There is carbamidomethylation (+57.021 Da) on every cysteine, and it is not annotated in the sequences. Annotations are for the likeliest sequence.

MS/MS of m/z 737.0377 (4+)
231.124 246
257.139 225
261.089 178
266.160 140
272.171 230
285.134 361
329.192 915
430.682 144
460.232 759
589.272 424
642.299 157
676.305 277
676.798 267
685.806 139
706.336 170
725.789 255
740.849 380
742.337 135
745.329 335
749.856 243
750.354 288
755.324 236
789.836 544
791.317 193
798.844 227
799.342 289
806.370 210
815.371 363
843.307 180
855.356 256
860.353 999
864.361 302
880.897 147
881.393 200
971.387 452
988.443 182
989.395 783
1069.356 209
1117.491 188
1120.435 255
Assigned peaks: 272.17: y2, 329.19: y3, 460.23: y4, 589.27: y5, 676.31: y6, 843.31: y7, 266.16: b2, 755.32: b14(2+), 798.84: b15(2+), 864.36: b16(2+), 745.33: y7-H3PO4, 860.35: y8-H3PO4, 430.68: y8-H3PO4(2+), 989.40: y9-H3PO4, 1069.36: y9-H2O, 1120.44: y10-H3PO4, 706.34: b14-H3PO4(2+), 749.86: b15-H3PO4(2+), 789.84: b15-H2O(2+), 815.37: b16-H3PO4(2+), 855.36: b16-H2O(2+), 880.90: b17-H3PO4(2+), 257.14: HF-CO internal, 261.09: ME internal, 285.13: HF internal, 750.35: b15-H3PO4(2+) 13C, 799.34: b15(2+) 13C, 881.39: b17-H3PO4(2+) 13C
Best hit: KHFESTGRAS[Phospho]AEGASMMEDS[Phospho]SEMGPR 0.50 or KHFES[Phospho]TGRASAEGASMMEDS[Phospho]SEMGPR 0.30 or KHFEST[Phospho]GRASAEGASMMEDS[Phospho]SEMGPR 0.15
Measured neutral mass: 2944.122 Da

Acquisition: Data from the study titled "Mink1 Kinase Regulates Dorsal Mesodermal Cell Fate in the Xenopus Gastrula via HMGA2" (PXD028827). organism=Xenopus tropicalis. The sample: material: whole embryo lysate, soluble fraction; genotype: mink1 crispant; treatment: Cas9 with mink1 sgRNA injection; time: stage 10. Recorded on LTQ Orbitrap Elite.